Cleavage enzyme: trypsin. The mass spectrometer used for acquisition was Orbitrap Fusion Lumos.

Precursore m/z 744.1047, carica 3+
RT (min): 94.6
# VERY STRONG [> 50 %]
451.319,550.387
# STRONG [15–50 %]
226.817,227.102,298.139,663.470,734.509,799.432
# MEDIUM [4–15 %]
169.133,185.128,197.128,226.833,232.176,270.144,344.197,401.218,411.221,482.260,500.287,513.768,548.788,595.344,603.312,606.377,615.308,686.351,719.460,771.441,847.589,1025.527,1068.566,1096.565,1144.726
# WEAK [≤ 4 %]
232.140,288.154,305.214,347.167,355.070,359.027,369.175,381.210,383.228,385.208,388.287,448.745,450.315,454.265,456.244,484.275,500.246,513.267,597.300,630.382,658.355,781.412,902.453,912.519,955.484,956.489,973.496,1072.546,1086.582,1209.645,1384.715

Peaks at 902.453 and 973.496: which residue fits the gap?
The difference is 71.043, which corresponds to alanine (A), residue mass 71.037.

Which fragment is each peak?
m/z 451.319: y1
m/z 550.387: y2
m/z 663.470: y3
m/z 298.139: internal-PEA
m/z 227.102: internal-PE
m/z 734.509: y4
m/z 270.144: b3-H2O
m/z 615.308: internal-PVFGVD
m/z 411.221: internal-ALPE
m/z 1144.726: y8
m/z 1068.566: b11-H2O
m/z 482.260: internal-PEALA
m/z 500.287: internal-PVFGV
m/z 169.133: internal-PV-CO
m/z 197.128: internal-PV
m/z 847.589: y5
m/z 401.218: internal-PVFG
m/z 595.344: internal-PEALAL
m/z 344.197: internal-PVF
m/z 185.128: internal-AL
m/z 902.453: b9
m/z 1086.582: b11
m/z 305.214: intact tag
m/z 973.496: b10
m/z 385.208: b4
m/z 484.275: b5
m/z 956.489: b10-H2O isotope
m/z 288.154: b3
m/z 955.484: b10-H2O

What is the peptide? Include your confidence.
SSIPVFGVDALPEALALVK(tmtpro)
Match probability: 0.99

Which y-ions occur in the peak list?
y1, y2, y3, y4, y5 and y8.

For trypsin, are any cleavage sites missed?
No.

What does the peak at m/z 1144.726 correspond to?
At m/z 1144.726 the ion is y8, which denotes the last 8 residues (PEALALVK), charge 1+.